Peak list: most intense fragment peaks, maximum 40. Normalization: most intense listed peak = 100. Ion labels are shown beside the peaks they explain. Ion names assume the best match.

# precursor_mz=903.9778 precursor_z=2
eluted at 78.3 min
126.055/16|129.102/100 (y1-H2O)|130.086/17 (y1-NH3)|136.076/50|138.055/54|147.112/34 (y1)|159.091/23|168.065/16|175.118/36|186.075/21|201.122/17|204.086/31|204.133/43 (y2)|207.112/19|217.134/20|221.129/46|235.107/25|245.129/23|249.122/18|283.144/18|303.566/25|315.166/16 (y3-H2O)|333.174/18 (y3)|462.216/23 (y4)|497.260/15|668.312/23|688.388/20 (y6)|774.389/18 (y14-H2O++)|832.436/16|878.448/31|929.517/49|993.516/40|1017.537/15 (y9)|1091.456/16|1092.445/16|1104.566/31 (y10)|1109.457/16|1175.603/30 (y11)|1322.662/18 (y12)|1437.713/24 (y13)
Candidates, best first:
1. KLQDFASTVELLEEGK - 99%
Modifications: none | Theoretical neutral mass: 1805.9411 Da | Mass error: -0.0 ppm | Bond coverage: 10 of 15 | Protein: Myosin-11 (MYH11, A0A3Q1LWN6) | Organism: Bos taurus | Residues the ladder does not order: K1-Q3, T8-E10

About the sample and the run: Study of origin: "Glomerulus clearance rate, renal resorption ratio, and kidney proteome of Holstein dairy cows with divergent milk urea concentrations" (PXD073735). The material is from Bos taurus. Sample conditions: strain: German Holstein; material: kidney cortex and medulla; medium: total mixed ration, 15% crude protein. Digest: trypsin. Note that the instrument was Q Exactive HF.